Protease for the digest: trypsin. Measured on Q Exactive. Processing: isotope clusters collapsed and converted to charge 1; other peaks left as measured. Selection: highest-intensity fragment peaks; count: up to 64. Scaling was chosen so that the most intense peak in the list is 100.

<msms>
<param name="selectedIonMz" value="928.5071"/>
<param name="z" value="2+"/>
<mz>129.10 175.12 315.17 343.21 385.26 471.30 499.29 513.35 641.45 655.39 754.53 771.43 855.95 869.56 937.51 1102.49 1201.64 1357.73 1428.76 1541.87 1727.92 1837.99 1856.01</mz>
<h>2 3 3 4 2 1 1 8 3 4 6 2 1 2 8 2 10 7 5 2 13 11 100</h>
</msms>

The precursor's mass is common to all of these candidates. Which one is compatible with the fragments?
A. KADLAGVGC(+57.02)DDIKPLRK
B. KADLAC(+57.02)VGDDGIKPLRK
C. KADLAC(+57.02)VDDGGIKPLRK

A fits best. The number of matched b and y ions is 14 for A, 11 for B and 11 for C.

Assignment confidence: 99%
Assigned peaks: 513.35 -> y4, 641.45 -> y5, 754.53 -> y6, 869.56 -> y7, 1201.64 -> y10, 1357.73 -> y12, 1428.76 -> y13, 1541.87 -> y14, 771.43 -> y14++, 1727.92 -> y16, 315.17 -> b3, 499.29 -> b5, 655.39 -> b7, 1102.49 -> b11, 129.10 -> y1-H2O, 855.95 -> y16-NH3++, 471.30 -> a5, 1856.01 -> p